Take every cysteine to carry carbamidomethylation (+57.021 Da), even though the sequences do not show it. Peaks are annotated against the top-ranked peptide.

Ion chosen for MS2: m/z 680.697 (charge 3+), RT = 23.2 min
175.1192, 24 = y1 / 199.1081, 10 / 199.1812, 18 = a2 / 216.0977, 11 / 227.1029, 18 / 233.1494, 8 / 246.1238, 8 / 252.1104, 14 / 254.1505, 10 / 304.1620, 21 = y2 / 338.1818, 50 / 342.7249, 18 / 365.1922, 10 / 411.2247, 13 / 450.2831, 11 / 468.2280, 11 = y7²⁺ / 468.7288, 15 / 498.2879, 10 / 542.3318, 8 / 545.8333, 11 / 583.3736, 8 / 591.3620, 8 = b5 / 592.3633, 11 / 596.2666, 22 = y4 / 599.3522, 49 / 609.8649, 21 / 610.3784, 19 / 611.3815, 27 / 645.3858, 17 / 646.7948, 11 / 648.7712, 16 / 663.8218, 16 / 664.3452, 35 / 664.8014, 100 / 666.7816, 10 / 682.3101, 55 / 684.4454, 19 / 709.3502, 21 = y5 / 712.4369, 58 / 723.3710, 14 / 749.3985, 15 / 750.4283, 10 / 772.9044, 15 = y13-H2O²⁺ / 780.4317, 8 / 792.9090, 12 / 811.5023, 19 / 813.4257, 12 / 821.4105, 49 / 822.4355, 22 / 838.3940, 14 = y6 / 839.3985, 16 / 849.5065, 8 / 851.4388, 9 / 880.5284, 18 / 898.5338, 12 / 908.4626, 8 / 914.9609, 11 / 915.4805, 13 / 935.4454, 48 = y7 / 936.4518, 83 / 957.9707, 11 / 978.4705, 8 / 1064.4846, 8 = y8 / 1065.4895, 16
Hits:
#1 LLNHLGTVKEPEIYEER (prob. 99%)
Modified residues: none
Molecular formula: C91H146N24O29
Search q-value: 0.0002
Protein: Lipase I (LIPI, M3YGZ2)
Observed mass: 2039.069 Da

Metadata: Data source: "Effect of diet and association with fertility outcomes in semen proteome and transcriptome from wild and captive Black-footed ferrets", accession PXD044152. The analysed material came from Mustela nigripes. Sample conditions: material: semen (pooled by diet group); method: C18 nanoLC 60 min, Orbitrap Exploris 480, data-dependent acquisition. Protein digestion was performed with trypsin.